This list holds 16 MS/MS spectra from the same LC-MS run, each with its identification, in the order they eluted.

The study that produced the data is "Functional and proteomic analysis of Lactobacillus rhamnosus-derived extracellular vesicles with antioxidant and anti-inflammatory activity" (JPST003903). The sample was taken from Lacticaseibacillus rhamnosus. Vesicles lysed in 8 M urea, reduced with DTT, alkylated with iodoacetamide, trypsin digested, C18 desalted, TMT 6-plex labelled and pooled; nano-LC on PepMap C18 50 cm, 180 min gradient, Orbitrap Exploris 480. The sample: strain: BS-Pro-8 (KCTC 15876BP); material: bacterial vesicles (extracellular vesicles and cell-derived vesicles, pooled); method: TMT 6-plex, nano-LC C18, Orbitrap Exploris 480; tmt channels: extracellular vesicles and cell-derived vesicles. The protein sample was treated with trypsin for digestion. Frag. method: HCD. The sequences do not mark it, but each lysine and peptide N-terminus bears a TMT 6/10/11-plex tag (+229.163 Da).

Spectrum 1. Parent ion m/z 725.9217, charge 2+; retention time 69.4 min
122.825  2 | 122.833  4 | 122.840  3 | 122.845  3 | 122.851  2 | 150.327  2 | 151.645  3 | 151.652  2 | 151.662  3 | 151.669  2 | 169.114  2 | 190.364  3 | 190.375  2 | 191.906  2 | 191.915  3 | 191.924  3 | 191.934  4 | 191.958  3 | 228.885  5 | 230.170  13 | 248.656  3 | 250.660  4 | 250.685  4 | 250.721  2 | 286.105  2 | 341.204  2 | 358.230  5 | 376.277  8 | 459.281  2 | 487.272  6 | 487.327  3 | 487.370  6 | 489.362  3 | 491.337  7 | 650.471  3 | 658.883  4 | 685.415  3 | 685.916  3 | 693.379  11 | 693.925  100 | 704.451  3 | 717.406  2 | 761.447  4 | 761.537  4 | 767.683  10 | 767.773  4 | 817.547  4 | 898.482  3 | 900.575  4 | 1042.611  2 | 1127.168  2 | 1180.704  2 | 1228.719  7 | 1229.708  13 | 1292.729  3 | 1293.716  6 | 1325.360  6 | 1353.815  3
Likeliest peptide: QEM[Oxidation]LSQLK
Confidence in the match: 90%
Modifications: oxidation on M3; Error: +1.5 ppm; Observed mass: 1449.829 Da
Fragment annotation: cleaved tag (230.170), b1+ (358.230), y1+ (376.277), a2+ (459.281), b2+ (487.272), y2+ (489.362), precursor-CH4SO++ (693.925), y4+ (704.451), precursor-NH3++ (717.406), b6-CH4SO+ (898.482), y6-CH4SO+ (900.575)

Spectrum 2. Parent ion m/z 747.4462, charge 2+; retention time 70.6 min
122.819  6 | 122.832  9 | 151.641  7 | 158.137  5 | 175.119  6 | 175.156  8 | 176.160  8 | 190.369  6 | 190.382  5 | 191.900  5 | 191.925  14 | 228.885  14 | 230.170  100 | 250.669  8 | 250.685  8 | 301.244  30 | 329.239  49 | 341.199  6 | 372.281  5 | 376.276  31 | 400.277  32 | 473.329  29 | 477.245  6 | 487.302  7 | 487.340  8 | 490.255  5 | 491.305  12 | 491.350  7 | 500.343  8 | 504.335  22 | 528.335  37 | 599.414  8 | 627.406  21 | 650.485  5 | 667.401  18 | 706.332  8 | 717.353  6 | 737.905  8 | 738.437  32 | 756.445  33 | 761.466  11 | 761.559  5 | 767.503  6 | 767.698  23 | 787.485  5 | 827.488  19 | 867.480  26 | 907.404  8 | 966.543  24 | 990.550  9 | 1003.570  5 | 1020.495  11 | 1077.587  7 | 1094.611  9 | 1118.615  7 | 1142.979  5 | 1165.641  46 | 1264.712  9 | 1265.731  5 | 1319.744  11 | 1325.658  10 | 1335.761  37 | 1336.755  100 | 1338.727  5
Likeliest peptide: VAQVEAYQK
Confidence in the match: 90%
Modifications: only the fixed ones; Error: +8.2 ppm; Observed mass: 1492.878 Da
Fragment annotation: cleaved tag (230.170), a1+ (301.244), b1+ (329.239), a2+ (372.281), y1+ (376.276), b2+ (400.277), y2-NH3+ (487.302), a3+ (500.343), y2+ (504.335), b3+ (528.335), a4+ (599.414), b4+ (627.406), y3+ (667.401), y4+ (738.437), b5+ (756.445), b6+ (827.488), y5+ (867.480), y6+ (966.543), b7+ (990.550), y7-NH3+ (1077.587), y7+ (1094.611), b8+ (1118.615), y8+ (1165.641)
Probable co-eluting peptide: EMTDNSLPK, 2+, precursor 746.91. Ions: y2+ (473.329), b2+ (490.255), b4+ (706.332), y5+ (787.485), b6+ (907.404), y7+ (1003.570), b7+ (1020.495)

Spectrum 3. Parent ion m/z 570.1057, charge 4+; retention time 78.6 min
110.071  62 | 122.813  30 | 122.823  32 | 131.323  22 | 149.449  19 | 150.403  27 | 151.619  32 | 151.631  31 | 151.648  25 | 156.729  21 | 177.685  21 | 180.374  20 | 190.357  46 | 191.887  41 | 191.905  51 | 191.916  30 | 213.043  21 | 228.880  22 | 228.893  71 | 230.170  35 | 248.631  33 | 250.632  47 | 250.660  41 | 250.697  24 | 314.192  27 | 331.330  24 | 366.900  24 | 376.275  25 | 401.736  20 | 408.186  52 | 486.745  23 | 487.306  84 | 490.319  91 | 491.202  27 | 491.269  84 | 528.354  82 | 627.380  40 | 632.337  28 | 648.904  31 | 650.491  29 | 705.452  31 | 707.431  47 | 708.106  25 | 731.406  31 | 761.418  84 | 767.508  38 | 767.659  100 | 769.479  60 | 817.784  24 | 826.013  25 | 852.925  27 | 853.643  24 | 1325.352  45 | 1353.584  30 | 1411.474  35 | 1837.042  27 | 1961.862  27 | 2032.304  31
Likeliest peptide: GQVLAKPGSIQLHNK
Confidence in the match: 99%
Modifications: only the fixed ones; Error: -0.0 ppm; Observed mass: 2276.394 Da
Fragment annotation: H immonium (110.071), cleaved tag (230.170), y3++ (314.192), y1+ (376.275), y2+ (490.319), b6++ (528.354), y3+ (627.380), b9++ (648.904), b10++ (705.452), b11++ (769.479), b12++ (826.013)

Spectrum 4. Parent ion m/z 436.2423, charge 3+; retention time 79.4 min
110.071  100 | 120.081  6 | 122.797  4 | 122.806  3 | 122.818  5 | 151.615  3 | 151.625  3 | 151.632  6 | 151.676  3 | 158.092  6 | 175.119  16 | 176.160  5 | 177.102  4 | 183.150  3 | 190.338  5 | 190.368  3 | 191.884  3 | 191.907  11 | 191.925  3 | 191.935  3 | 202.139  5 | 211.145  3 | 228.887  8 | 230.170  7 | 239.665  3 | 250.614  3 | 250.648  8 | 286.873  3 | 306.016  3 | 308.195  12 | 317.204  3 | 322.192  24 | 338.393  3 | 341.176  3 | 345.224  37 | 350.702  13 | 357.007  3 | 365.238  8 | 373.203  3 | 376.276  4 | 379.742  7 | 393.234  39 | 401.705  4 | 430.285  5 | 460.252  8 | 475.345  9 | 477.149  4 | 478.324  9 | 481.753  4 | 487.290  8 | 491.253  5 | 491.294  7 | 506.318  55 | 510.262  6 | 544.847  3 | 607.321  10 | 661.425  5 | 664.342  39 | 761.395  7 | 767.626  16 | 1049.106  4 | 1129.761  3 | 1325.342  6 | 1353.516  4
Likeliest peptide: YIHGFDGLR
Confidence in the match: 99%
Modifications: only the fixed ones; Error: +1.4 ppm; Observed mass: 1305.705 Da
Fragment annotation: H immonium (110.071), F immonium (120.081), y1-NH3+ (158.092), y1+ (175.119), cleaved tag (230.170), b3++ (322.192), y3+ (345.224), b4++ (350.702), a1+ (365.238), b1+ (393.234), y4+ (460.252), a2+ (478.324), b6++ (481.753), b2+ (506.318), b7++ (510.262), y5+ (607.321), y6+ (664.342)

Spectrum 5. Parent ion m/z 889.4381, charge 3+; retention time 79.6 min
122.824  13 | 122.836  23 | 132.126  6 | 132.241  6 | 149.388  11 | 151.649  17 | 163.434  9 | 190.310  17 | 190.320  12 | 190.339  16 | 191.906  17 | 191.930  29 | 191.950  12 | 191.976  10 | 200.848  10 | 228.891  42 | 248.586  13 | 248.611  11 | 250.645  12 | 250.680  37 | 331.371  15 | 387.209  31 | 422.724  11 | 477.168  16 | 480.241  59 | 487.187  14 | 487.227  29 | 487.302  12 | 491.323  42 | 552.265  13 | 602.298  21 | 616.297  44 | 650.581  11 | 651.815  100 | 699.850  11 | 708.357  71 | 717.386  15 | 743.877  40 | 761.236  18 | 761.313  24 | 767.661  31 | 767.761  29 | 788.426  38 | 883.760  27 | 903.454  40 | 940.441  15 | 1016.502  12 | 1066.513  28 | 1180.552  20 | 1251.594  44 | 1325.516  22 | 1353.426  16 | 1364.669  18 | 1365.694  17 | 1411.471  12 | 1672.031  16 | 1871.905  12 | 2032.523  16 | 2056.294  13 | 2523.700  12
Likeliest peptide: TRGNDADGSQALANYDAATEQLR
Confidence in the match: 99%
Modifications: only the fixed ones; Error: +1.1 ppm; Observed mass: 2665.292 Da
Fragment annotation: b5++ (387.209), b6++ (422.724), b7++ (480.241), b9++ (552.265), b10++ (616.297), b11++ (651.815), b12-NH3++ (699.850), b12++ (708.357), y6+ (717.386), b13++ (743.877), y7+ (788.426), precursor-NH3+++ (883.760), y8+ (903.454), b8+ (1016.502), y9+ (1066.513), y10+ (1180.552), y11+ (1251.594), y12+ (1364.669)

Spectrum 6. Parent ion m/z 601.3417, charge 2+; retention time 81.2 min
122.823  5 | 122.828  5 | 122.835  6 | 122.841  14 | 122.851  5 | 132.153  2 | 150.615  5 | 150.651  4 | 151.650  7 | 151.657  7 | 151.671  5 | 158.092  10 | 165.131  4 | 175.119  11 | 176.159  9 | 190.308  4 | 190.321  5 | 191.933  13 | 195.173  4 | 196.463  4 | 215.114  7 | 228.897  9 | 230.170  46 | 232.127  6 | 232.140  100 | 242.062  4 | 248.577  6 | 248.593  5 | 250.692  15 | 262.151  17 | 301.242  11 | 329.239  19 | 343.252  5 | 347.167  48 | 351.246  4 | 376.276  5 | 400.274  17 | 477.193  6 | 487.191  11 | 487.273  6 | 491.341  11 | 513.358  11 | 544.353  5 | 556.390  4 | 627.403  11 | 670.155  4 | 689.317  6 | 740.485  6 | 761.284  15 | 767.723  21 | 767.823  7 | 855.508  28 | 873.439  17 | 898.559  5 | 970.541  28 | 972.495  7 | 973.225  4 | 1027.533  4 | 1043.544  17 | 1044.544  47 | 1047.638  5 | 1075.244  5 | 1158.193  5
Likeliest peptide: VAINLDDGR
Confidence in the match: 99%
Modifications: only the fixed ones; Error: +1.9 ppm; Observed mass: 1200.669 Da
Fragment annotation: y1-NH3+ (158.092), y1+ (175.119), y2-NH3+ (215.114), cleaved tag (230.170), y2+ (232.140), a1+ (301.242), b1+ (329.239), y3+ (347.167), b2+ (400.274), b3+ (513.358), b4+ (627.403), y6+ (689.317), b5+ (740.485), b6+ (855.508), y8+ (873.439), b7+ (970.541)

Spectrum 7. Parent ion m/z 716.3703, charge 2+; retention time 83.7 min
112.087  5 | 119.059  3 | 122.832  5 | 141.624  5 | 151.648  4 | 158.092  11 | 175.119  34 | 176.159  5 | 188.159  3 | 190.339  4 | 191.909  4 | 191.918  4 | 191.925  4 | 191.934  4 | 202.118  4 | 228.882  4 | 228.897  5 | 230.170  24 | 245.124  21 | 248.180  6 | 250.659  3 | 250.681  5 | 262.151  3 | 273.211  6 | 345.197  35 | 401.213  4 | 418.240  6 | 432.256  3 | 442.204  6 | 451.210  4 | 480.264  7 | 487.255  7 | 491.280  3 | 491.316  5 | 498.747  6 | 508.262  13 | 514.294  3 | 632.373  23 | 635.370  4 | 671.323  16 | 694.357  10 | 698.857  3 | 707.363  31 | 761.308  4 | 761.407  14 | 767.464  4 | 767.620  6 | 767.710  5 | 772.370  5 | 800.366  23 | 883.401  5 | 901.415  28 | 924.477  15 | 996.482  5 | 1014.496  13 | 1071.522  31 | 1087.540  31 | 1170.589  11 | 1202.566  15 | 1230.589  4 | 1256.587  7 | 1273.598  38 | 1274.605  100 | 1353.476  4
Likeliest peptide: DYYETLGVSR
Confidence in the match: 99%
Modifications: only the fixed ones; Error: +1.1 ppm; Observed mass: 1430.726 Da
Fragment annotation: R-NH3 immonium (112.087), y1-NH3+ (158.092), y1+ (175.119), cleaved tag (230.170), y2-NH3+ (245.124), y2+ (262.151), b1+ (345.197), y4-NH3+ (401.213), y4+ (418.240), a2+ (480.264), b2+ (508.262), y5-NH3+ (514.294), y6+ (632.373), b3+ (671.323), precursor-H2O++ (707.363), a4+ (772.370), b4+ (800.366), b5-H2O+ (883.401), b5+ (901.415), y8+ (924.477), b6-H2O+ (996.482), b6+ (1014.496), b7+ (1071.522), y9+ (1087.540), b8+ (1170.589)

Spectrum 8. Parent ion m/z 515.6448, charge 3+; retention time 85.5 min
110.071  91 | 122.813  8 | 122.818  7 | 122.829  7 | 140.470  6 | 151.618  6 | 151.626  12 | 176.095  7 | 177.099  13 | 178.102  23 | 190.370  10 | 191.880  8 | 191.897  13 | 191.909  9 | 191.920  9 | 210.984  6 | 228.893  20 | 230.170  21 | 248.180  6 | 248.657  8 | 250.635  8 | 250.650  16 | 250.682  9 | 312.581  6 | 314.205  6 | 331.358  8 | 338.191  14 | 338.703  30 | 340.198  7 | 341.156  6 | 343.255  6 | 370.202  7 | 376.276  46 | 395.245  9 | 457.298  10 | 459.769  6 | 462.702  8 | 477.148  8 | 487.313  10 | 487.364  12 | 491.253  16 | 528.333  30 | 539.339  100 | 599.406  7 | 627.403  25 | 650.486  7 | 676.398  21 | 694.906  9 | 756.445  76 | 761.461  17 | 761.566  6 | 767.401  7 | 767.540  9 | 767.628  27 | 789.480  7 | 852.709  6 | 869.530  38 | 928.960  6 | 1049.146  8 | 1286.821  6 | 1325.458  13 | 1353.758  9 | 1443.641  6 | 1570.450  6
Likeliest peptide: LNAVELHYK
Confidence in the match: 99%
Modifications: only the fixed ones; Error: -0.2 ppm; Observed mass: 1543.913 Da
Fragment annotation: H immonium (110.071), cleaved tag (230.170), y3++ (338.703), b1+ (343.255), y1+ (376.276), y4++ (395.245), b2+ (457.298), y5++ (459.769), b3+ (528.333), y2+ (539.339), a4+ (599.406), b4+ (627.403), y3+ (676.398), b5+ (756.445), y4+ (789.480), b6+ (869.530)

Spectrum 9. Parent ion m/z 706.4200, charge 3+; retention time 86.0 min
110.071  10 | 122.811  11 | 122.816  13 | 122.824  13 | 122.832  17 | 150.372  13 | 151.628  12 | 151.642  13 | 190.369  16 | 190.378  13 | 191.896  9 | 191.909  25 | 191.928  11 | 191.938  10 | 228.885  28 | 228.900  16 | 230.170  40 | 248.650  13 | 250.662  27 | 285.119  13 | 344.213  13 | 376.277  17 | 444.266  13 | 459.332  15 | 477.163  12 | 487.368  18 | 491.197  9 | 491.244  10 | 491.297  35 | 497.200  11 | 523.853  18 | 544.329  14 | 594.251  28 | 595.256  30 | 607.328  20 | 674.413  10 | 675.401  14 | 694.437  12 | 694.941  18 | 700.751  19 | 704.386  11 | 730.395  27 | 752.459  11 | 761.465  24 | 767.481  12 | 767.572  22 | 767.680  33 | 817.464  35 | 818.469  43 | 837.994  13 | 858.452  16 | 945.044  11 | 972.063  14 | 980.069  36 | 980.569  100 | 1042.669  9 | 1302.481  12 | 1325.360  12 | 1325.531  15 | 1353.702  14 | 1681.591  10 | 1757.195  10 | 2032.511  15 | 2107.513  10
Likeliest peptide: NVTADQVNEAIKK
Confidence in the match: 90%
Modifications: only the fixed ones; Error: -3.7 ppm; Observed mass: 2116.238 Da
Fragment annotation: cleaved tag (230.170), b1+ (344.213), y1+ (376.277), y4++ (459.332), y5++ (523.853), b3+ (544.329), y8++ (694.437), y8++ M+1 (694.941), precursor-NH3+++ (700.751), b5+ (730.395), y11++ (837.994), b6+ (858.452)

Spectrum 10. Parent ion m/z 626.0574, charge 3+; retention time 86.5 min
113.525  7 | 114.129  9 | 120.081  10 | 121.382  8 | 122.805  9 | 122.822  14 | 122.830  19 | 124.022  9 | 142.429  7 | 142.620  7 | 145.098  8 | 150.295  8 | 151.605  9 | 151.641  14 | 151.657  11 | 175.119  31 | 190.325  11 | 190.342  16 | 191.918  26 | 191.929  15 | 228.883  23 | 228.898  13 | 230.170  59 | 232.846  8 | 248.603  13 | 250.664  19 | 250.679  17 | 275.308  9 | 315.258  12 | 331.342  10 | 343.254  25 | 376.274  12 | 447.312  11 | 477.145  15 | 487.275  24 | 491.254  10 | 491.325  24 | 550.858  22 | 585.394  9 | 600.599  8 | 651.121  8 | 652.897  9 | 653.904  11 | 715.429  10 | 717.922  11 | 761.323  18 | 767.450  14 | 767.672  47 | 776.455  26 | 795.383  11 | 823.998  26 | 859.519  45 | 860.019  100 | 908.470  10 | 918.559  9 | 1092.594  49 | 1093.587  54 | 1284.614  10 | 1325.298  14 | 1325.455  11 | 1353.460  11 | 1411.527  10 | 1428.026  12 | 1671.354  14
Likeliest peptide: LVEATKPMTAK
Confidence in the match: 90%
Modifications: only the fixed ones; Error: +1.7 ppm; Observed mass: 1875.150 Da
Fragment annotation: cleaved tag (230.170), a1+ (315.258), b1+ (343.254), y1+ (376.274), y2+ (447.312), b6++ (550.858), b9++ (715.429), y9++ (717.922), y10++ (767.450), y5+ (776.455)

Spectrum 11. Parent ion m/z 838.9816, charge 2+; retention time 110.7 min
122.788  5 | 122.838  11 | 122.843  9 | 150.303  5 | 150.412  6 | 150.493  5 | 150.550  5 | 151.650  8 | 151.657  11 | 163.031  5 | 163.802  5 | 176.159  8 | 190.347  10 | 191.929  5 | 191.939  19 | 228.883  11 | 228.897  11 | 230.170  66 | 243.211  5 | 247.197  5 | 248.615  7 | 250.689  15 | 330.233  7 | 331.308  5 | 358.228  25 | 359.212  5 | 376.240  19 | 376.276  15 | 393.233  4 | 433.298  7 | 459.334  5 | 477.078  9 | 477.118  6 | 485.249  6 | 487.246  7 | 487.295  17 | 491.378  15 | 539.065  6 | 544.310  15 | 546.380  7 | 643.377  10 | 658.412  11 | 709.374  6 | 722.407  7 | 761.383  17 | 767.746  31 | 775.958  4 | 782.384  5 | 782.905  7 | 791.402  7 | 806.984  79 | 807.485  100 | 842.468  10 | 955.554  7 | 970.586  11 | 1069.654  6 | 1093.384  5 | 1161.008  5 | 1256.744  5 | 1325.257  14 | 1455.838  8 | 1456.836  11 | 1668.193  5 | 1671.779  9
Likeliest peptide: QWVQAIAAM[Oxidation]GK
Confidence in the match: 90%
Modifications: oxidation on M9; Error: +0.1 ppm; Observed mass: 1675.949 Da
Fragment annotation: cleaved tag (230.170), a1+ (330.233), b1+ (358.228), y1+ (376.276), y2+ (433.298), b2+ (544.310), b3+ (643.377), y5-CH4SO+ (658.412), y5+ (722.407), precursor-CH4SO++ (806.984), precursor-CH4SO++ M+1 (807.485), b5+ (842.468), b6+ (955.554), y8-CH4SO+ (970.586), y9-CH4SO+ (1069.654)

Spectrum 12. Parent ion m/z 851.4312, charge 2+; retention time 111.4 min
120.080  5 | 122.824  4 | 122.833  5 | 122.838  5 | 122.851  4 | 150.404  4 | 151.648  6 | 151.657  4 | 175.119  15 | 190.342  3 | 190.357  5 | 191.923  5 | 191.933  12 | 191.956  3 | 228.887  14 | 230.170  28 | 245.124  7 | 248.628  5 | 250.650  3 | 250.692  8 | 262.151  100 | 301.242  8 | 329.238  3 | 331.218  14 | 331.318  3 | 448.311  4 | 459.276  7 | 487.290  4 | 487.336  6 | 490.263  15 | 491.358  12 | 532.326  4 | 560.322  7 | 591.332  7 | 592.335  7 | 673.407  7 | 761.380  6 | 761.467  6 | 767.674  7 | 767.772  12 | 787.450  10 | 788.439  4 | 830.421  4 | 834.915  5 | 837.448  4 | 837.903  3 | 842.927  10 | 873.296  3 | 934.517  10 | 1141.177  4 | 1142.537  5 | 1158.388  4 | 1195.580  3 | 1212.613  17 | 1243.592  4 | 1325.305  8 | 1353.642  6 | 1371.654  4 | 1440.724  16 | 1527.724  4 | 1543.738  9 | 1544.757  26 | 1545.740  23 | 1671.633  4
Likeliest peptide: TQTLNFYDLDSR
Confidence in the match: 90%
Modifications: only the fixed ones; Error: -5.5 ppm; Observed mass: 1700.848 Da
Fragment annotation: F immonium (120.080), y1+ (175.119), cleaved tag (230.170), y2-NH3+ (245.124), y2+ (262.151), b1+ (331.218), b2+ (459.276), y4+ (490.263), a3+ (532.326), b3+ (560.322), b4+ (673.407), b5+ (787.450), precursor-NH3++ (842.927), b6+ (934.517), y9+ (1142.537), b8-NH3+ (1195.580), b8+ (1212.613), y10+ (1243.592), y11-H2O+ (1353.642), y11+ (1371.654), b10+ (1440.724)

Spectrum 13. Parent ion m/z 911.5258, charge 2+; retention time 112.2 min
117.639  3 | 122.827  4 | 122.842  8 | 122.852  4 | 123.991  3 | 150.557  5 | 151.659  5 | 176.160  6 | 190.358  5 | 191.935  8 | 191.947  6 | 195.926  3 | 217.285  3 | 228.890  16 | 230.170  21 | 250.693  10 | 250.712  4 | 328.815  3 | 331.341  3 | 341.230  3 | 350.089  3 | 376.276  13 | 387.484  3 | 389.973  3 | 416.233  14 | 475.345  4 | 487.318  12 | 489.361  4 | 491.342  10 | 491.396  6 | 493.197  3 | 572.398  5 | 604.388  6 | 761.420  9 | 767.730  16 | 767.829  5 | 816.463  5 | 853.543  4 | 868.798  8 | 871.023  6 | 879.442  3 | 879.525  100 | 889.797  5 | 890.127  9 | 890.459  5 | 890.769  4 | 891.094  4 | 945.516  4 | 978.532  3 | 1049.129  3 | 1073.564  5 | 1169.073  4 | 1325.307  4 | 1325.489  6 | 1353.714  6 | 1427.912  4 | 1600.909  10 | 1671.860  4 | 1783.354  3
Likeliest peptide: ADVTTVEQIM[Oxidation]LK
Confidence in the match: 90%
Modifications: oxidation on M10; Error: +2.6 ppm; Observed mass: 1821.037 Da
Fragment annotation: cleaved tag (230.170), y1+ (376.276), b2+ (416.233), y2+ (489.361), y3-CH4SO+ (572.398), y11++ (761.420), b6+ (816.463), precursor-CH4SO++ (879.525), b7+ (945.516), b8+ (1073.564)

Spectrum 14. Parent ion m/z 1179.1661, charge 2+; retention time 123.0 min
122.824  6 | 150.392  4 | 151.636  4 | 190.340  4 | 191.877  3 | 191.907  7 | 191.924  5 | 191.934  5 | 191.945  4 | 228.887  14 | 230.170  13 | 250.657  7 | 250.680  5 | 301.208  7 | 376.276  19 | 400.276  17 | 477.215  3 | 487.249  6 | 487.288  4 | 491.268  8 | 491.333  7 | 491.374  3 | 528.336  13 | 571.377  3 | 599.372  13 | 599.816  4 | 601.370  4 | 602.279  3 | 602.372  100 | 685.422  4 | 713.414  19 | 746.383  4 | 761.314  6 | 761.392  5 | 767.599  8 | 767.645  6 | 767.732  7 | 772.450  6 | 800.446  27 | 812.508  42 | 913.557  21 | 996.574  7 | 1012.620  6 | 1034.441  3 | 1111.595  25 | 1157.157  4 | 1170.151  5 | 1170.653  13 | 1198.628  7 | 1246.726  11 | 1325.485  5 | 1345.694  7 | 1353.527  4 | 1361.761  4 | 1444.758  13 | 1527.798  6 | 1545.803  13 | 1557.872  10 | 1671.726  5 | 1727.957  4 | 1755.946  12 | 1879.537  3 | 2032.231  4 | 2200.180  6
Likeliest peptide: AVQANSPVDSFVTPIPEK
Confidence in the match: 99%
Modifications: only the fixed ones; Error: +5.6 ppm; Observed mass: 2356.318 Da
Fragment annotation: cleaved tag (230.170), b1+ (301.208), y1+ (376.276), b2+ (400.276), b3+ (528.336), a4+ (571.377), b4+ (599.372), y3+ (602.372), a5+ (685.422), b5+ (713.414), a6+ (772.450), b6+ (800.446), y5+ (812.508), y6+ (913.557), b8+ (996.574), y7+ (1012.620), b9+ (1111.595), precursor-H2O++ (1170.151), precursor-NH3++ (1170.653), b10+ (1198.628), y9+ (1246.726), b11+ (1345.694), y10+ (1361.761), b12+ (1444.758), b13-H2O+ (1527.798), b13+ (1545.803), y12+ (1557.872), a15+ (1727.957), b15+ (1755.946)

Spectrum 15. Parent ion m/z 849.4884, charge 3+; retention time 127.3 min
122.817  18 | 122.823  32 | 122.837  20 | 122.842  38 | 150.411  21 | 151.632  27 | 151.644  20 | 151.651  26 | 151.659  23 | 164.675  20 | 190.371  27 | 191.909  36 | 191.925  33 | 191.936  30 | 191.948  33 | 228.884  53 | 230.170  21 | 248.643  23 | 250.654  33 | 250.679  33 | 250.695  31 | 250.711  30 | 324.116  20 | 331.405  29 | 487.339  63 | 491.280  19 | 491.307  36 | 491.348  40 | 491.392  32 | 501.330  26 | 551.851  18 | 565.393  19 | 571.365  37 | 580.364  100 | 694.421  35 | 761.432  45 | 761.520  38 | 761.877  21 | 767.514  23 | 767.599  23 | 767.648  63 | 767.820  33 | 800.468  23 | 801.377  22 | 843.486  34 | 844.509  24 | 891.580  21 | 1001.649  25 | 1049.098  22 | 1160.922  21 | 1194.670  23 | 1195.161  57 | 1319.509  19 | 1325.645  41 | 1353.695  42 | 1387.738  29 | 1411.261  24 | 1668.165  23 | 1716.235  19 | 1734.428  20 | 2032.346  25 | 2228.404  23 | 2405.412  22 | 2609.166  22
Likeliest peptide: LIDQTMIDLDGTPNKGK
Confidence in the match: 90%
Modifications: only the fixed ones; Error: +1.6 ppm; Observed mass: 2545.443 Da
Fragment annotation: cleaved tag (230.170), y5++ (501.330), y6++ (551.851), b3+ (571.365), y7++ (580.364), y9++ (694.421), b5+ (800.468), precursor-H2O+++ (843.486), y5+ (1001.649), b10+ (1387.738)

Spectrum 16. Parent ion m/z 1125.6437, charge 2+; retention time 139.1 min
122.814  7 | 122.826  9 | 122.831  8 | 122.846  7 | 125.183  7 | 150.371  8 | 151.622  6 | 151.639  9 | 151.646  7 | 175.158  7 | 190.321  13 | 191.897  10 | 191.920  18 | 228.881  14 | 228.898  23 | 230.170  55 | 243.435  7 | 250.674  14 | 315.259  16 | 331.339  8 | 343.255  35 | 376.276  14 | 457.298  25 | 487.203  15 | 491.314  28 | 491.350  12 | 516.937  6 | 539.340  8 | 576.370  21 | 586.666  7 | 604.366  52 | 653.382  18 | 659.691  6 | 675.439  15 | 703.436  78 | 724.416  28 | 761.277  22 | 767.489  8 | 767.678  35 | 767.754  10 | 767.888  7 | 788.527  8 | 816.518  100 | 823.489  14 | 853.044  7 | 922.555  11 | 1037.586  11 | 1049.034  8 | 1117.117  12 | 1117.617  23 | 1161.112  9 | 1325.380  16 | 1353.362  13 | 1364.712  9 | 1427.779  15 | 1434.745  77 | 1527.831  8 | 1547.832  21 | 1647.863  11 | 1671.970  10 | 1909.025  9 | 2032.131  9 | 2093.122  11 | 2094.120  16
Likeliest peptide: INFVLPGNEDVVAGGYK
Confidence in the match: 90%
Modifications: only the fixed ones; Error: +11.9 ppm; Observed mass: 2249.273 Da
Fragment annotation: cleaved tag (230.170), a1+ (315.259), b1+ (343.255), y1+ (376.276), b2+ (457.298), y2+ (539.340), a3+ (576.370), b3+ (604.366), y4+ (653.382), a4+ (675.439), b4+ (703.436), y5+ (724.416), a5+ (788.527), b5+ (816.518), y6+ (823.489), y7+ (922.555), y8+ (1037.586), precursor-NH3++ (1117.117), precursor-NH3++ M+1 (1117.617), b11+ (1427.779), y12+ (1434.745), y13+ (1547.832)